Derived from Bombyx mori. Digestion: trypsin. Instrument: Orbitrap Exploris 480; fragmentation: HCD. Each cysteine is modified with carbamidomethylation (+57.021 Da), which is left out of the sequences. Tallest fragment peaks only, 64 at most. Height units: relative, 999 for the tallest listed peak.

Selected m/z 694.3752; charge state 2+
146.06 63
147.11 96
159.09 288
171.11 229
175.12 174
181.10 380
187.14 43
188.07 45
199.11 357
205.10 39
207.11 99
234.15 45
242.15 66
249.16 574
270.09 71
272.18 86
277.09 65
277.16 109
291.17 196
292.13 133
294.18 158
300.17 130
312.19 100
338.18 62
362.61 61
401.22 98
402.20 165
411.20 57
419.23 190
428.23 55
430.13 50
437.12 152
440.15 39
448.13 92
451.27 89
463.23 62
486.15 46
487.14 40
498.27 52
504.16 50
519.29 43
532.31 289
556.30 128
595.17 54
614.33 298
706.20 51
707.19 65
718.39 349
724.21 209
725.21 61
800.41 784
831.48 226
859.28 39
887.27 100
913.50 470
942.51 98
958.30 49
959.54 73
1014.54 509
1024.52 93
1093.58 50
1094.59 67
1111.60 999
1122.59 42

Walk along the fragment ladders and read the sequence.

The precursor has m/z 694.3752 and charge 2+, which gives a neutral mass of 1386.736 Da.

y ladder from the C-terminus, baseline water + proton = 19.018:
y1 175.12: +156.10 = R
y2 338.18: +163.06 = Y
y3 451.27: +113.09 = L/I
y4 614.33: +163.06 = Y
y5 800.41: +186.08 = W
y6 913.50: +113.09 = L/I
y7 1014.54: +101.04 = T
y8 1111.60: +97.06 = P
From the end of the y ladder to the whole peptide (MH+): 276.14 = tentatively L/I + Y, order unknown

From these steps alone: <276.14>PTLWYLYR. Any L could be I.

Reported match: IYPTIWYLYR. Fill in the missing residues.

276.14: IY, 276.147 by calculation
Whole peptide: calculated 1386.734 Da, measured 1386.736.

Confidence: very high, 99%
Fragment matches: {"y1 +R": 175.12, "y2 +Y": 338.18, "y3 +L": 451.27, "y4 +Y": 614.33, "y5 +W": 800.41, "y6 +I": 913.50, "y7 +T": 1014.54, "y8 +P": 1111.60, "y8++": 556.30, "b2 +IY": 277.16, "y8-H2O": 1093.58, "a2": 249.16, "internal PT-CO": 171.11, "internal PT-H2O": 181.10, "internal PT": 199.11, "internal IW-CO": 272.18, "internal PTI-H2O": 294.18, "internal IW": 300.17, "internal PTI": 312.19, "internal IWY": 463.23, "internal PTIW": 498.27, "immonium W": 159.09, "y8-H2O isotope": 1094.59}